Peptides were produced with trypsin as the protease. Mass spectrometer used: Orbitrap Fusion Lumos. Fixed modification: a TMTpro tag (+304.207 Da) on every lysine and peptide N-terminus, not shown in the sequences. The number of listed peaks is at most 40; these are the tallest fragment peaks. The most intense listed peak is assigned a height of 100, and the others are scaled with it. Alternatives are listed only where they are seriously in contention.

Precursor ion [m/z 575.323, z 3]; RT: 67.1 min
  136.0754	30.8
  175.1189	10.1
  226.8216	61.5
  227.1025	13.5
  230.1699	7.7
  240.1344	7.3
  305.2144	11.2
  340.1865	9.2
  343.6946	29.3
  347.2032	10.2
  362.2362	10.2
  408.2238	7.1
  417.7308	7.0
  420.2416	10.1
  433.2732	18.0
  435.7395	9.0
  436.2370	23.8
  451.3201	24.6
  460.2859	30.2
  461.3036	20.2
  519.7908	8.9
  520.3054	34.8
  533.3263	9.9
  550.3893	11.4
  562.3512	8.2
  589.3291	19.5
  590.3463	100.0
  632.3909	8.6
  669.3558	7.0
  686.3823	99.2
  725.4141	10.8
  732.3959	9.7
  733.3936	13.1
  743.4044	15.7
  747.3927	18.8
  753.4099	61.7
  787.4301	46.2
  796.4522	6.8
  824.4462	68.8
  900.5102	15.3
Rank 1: GVEYAITPEIATR
Chance of being right: 99%
Modifications: only the fixed ones
Bonds covered: 11 of 12
Residues the ladder does not order: A11-T12
Peak assignments: {"y1": 175.1189, "y3": 347.2032, "y4": 460.2859, "y5": 589.3291, "y6": 686.3823, "y6(2+)": 343.6946, "y7": 787.4301, "y8": 900.5102, "b1": 362.2362, "b2": 461.3036, "b3": 590.3463, "b4": 753.4099, "b5": 824.4462, "y6-NH3": 669.3558, "a3": 562.3512, "a4": 725.4141, "a5": 796.4522, "internal-PE": 227.1025, "internal-PEI": 340.1865, "imm. Y": 136.0754, "tag ion": 305.2144}